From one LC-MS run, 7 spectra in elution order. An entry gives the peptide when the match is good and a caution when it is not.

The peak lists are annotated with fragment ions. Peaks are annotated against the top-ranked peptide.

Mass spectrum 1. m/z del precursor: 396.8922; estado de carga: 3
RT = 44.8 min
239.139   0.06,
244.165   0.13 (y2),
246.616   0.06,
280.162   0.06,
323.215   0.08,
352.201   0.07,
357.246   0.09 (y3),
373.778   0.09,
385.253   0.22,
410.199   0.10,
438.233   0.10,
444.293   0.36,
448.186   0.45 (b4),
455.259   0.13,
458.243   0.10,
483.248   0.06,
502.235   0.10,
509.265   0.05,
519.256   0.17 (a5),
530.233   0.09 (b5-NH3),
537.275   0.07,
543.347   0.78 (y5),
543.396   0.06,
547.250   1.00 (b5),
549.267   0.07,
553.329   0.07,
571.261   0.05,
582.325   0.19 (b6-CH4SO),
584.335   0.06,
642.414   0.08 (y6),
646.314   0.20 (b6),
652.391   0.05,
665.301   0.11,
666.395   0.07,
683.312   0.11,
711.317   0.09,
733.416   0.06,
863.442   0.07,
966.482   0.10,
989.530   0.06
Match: M(+15.99)KGDVVVSLPK
Reliability: 99%
Next best: none found
Monoisotopic mass: 1187.6584 Da
Error: -3.0 ppm
Share of listed intensity explained: 54%

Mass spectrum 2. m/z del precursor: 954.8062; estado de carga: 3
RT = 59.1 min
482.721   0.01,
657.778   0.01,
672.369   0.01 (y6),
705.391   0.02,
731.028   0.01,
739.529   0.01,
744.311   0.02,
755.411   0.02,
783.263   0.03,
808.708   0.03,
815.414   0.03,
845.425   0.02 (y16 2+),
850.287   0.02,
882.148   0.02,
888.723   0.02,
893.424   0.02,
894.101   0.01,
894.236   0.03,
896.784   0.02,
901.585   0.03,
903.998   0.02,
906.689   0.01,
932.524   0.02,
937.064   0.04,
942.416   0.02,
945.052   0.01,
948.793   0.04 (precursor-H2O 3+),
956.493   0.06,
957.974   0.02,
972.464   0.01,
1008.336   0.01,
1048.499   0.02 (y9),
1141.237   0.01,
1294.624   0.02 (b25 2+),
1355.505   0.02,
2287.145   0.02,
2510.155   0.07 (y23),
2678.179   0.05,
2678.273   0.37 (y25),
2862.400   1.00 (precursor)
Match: LAPASNM(+15.99)TSQRPVSSTGINFDNPSVQK
Reliability: 60%
Next best: something else (confidence 40%)

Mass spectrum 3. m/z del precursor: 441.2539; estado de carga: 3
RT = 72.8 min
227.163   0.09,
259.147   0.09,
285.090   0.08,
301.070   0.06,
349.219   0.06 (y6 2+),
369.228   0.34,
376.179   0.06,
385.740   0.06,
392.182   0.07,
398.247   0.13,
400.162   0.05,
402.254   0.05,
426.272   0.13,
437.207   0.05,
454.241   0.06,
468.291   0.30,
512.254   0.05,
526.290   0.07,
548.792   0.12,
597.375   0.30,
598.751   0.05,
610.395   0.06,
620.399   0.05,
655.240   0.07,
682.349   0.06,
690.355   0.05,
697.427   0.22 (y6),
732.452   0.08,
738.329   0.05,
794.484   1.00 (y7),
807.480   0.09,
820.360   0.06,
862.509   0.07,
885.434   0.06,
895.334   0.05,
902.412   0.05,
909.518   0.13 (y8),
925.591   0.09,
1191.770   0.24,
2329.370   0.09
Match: WLIDPLPVNVR
Reliability: 90%
Next best: none found
Monoisotopic mass: 1320.7554 Da
Error: -11.7 ppm
Share of listed intensity explained: 29%

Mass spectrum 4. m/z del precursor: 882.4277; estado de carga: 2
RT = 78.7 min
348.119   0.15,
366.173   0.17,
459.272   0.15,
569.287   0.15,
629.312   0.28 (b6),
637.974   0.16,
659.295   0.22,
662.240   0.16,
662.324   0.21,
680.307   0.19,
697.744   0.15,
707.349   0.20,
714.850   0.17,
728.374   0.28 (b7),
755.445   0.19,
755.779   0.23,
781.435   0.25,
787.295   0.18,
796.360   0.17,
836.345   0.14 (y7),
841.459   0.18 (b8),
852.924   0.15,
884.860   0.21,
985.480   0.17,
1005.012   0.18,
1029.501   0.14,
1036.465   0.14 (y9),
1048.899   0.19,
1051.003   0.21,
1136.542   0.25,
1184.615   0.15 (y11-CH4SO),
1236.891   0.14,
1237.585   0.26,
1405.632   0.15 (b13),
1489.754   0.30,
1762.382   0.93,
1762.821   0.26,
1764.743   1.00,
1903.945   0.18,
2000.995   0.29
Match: SGLEELVLSEM(+15.99)NSPSR
Reliability: 90%
Next best: none found
Monoisotopic mass: 1762.8407 Da
Error: +0.1 ppm
Share of listed intensity explained: 14%

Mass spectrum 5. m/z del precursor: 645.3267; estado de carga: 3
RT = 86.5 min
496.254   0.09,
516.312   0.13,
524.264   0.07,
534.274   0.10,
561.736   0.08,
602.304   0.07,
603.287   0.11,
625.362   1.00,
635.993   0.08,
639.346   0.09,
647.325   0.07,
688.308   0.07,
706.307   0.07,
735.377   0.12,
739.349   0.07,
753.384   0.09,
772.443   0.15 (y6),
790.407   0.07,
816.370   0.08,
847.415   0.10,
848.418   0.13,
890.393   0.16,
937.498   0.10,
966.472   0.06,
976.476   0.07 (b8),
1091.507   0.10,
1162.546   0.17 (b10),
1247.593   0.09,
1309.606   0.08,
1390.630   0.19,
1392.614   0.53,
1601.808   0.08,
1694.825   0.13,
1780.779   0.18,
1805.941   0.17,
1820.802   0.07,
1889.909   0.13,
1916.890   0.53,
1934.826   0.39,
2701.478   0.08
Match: KPLDIDYMGEEQLRAR
Reliability: 60%
Next best: something else (confidence 40%)

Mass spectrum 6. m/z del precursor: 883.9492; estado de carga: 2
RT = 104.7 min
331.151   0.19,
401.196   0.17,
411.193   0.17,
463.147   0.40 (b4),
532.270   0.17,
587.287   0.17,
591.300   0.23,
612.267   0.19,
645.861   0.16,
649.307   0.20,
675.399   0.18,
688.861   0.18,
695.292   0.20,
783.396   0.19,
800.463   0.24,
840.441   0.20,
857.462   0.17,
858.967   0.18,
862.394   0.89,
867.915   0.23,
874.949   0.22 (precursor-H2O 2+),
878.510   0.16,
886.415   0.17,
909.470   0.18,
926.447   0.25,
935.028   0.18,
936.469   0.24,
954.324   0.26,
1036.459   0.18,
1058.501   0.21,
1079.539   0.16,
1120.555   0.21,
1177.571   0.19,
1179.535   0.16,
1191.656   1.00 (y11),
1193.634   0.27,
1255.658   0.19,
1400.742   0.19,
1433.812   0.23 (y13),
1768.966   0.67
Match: DAM(+15.99)ELPDYVLLTATAK
Reliability: 60%
Next best: something else (confidence 40%)

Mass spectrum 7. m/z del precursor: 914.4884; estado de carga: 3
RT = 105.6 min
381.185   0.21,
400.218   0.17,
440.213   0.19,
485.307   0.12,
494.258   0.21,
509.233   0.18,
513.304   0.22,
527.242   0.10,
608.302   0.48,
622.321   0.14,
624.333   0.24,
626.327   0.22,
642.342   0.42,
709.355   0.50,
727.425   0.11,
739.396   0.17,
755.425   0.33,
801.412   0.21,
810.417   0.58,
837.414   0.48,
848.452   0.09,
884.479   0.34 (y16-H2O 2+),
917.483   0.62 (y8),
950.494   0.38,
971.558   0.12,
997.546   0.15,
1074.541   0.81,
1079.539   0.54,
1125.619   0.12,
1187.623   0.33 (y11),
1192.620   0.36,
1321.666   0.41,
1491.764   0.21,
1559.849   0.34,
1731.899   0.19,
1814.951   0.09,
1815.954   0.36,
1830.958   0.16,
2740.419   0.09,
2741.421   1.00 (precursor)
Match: TELENKLQQQLTQAAQELAAEKEK
Reliability: 60%
Next best: something else (confidence 40%)

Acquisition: The material is from Homo sapiens. The sample: material: esophageal biopsy. The protease used was trypsin. The mass spectrometer was timsTOF Pro 2.